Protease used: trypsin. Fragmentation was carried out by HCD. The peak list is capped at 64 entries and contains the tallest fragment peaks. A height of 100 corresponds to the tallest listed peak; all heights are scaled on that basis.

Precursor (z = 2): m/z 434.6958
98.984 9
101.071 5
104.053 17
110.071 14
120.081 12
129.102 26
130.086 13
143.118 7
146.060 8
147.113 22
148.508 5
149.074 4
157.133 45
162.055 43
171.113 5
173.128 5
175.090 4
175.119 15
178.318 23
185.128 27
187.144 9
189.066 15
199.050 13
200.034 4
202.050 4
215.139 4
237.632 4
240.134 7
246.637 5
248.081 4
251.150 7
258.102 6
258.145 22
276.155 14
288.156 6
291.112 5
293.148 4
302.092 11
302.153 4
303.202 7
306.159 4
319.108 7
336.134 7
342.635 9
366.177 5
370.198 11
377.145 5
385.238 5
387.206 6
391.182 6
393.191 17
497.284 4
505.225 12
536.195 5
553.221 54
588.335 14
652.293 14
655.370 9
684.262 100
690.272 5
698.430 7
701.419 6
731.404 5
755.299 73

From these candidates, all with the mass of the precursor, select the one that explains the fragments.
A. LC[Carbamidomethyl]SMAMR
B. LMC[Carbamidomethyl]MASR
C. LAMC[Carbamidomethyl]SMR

(C)

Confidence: 0.99
Annotation: y5 at 684.262, y6 at 755.299, y4 at 553.221, a2 at 157.133, b2 at 185.128, y3 at 393.191, immonium M at 104.053, y1 at 175.119, y5(2+) at 342.635, y4-NH3 at 536.195, y2 at 306.159